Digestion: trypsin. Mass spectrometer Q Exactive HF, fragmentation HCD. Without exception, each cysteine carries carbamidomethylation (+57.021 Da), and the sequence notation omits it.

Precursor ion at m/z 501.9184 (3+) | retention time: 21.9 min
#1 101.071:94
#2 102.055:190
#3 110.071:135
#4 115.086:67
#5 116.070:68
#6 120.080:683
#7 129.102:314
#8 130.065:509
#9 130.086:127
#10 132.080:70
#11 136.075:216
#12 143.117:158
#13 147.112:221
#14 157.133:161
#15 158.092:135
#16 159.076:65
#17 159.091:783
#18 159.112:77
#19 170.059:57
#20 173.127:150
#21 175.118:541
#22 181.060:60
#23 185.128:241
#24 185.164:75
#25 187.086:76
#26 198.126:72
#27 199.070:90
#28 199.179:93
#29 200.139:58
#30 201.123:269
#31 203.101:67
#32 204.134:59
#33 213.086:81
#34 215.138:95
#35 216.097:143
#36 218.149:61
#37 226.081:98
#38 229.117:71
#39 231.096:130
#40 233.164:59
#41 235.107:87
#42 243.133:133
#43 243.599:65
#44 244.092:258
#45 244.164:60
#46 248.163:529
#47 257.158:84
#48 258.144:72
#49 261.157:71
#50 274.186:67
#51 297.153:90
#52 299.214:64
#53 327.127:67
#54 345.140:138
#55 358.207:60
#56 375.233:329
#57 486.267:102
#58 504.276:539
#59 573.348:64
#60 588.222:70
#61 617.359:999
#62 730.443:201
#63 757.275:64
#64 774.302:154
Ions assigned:
m/z 102.055: imm E
m/z 158.092: y1-NH3
m/z 159.091: imm W
m/z 173.127: internal TV-CO
m/z 175.118: y1
m/z 201.123: internal TV
m/z 203.101: internal ET-CO
m/z 213.086: internal ET-H2O
m/z 215.138: internal LE-CO
m/z 216.097: a2
m/z 226.081: b2-H2O
m/z 231.096: internal ET
m/z 243.133: internal LE
m/z 244.092: b2
m/z 257.158: y2-NH3
m/z 274.186: y2
m/z 327.127: b3-H2O
m/z 345.140: b3
m/z 358.207: y3-NH3
m/z 375.233: y3
m/z 486.267: y4-H2O
m/z 504.276: y4
m/z 588.222: b5
m/z 617.359: y5
m/z 730.443: y6
m/z 757.275: b6-NH3
m/z 774.302: b6
Likeliest peptide: NETENWLLETVR (99%)
Calculated mass: 1502.7365 Da
Share of listed intensity explained: 54%
Precursor neutral mass: 1502.733 Da